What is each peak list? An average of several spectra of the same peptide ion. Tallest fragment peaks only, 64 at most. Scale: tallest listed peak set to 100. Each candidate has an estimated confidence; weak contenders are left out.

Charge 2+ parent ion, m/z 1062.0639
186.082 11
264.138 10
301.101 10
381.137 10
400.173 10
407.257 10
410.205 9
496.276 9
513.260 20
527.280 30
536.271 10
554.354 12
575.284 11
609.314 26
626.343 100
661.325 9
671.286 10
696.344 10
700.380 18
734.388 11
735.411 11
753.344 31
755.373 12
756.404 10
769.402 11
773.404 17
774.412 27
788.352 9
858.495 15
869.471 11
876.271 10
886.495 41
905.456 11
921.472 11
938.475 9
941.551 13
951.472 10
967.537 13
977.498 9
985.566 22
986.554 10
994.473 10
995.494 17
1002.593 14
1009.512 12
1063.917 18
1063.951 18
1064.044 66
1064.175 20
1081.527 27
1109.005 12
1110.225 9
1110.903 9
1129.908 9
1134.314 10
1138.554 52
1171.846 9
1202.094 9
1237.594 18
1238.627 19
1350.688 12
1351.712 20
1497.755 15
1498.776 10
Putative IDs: {"LLDANVFIVGSGALGC[Carbamidomethyl]EFLK": 0.99}
Modified residues: carbamidomethylation on C16
Calculated monoisotopic mass: 2122.1133 Da
Explained intensity: 50%
Order not fixed by the main ion series: L1-N5, G12-L14, C16-E17, F18-K20
Fragment annotation:
int AN 186.082
int DANV 400.173
y3 407.257
b5 527.280
b6-NH3 609.314
b6 626.343
y5 696.344
y6 753.344
b7-H2O 755.373
b7-NH3 756.404
b7 773.404
a8 858.495
b8-NH3 869.471
b8 886.495
b9-H2O 967.537
y9-NH3 977.498
b9 985.566
b9 M+1 986.554
y9 994.473
y10 1081.527
y11 1138.554
y12 1237.594
y13 1350.688
y14 1497.755
y14 M+1 1498.776

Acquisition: Organism: Zea mays. These are CID spectra.